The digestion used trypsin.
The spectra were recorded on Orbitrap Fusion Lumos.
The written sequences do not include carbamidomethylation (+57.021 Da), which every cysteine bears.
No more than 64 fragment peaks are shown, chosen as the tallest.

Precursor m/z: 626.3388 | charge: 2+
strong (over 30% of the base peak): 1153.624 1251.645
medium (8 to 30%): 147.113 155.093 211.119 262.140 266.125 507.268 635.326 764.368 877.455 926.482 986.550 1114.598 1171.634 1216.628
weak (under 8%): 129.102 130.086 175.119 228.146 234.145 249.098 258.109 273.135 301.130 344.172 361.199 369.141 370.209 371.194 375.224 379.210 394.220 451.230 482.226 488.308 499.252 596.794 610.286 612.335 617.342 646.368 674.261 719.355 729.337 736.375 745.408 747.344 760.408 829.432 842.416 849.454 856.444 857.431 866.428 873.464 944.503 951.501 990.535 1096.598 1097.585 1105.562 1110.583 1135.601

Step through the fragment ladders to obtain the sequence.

The neutral mass is 1250.663 Da for the 2+ precursor at m/z 626.3388.

y ladder (C-terminus first), start = water + proton (19.018):
y1 147.113: +128.095 = K
y2 262.140: +115.027 = D
y3 375.224: +113.084 = L/I
y4 488.308: +113.084 = L/I
y6 745.408: +257.100 = possibly A + W, or C(+57.02) + P, or E + Q
y7 873.464: +128.056 = Q
y8 986.550: +113.086 = L/I
Gap from the last y ion to MH+: 265.12 = possibly H + Q

From the N-terminus, the b series, with one proton (1.007) as its origin:
b2 266.125: +265.118 = possibly H + Q
b3 379.210: +113.085 = L/I
b4 507.268: +128.058 = Q
b5 635.326: +128.058 = Q
b6 764.368: +129.042 = E
b7 877.455: +113.087 = L/I
b8 990.535: +113.080 = L/I
b9 1105.562: +115.027 = D
Step from the last b ion to MH+ less water: 128.10 = K

These singly charged ions give only part of the sequence: <265.118>LQQELLDK. Read L as L or I.

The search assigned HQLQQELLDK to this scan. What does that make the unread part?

265.118: HQ, 265.117 by calculation
Its calculated mass is 1250.662 Da, and the precursor gives 1250.663.

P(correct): 99%
Peak assignments:
129.10,y1-H2O+
130.09,y1-NH3+
147.11,y1+
249.10,b2-NH3+
262.14,y2+
266.13,b2+
361.20,b3-H2O+
370.21,internal QLQ
371.19,internal QEL
375.22,y3+
379.21,b3+
488.31,y4+
499.25,internal LQQE
507.27,b4+
635.33,b5+
736.38,a6+
745.41,y6+
747.34,b6-NH3+
764.37,b6+
849.45,a7+
856.44,y7-NH3+
873.46,y7+
877.46,b7+
986.55,y8+
990.54,b8+
1096.60,y9-H2O+
1097.59,y9-NH3+
1105.56,b9+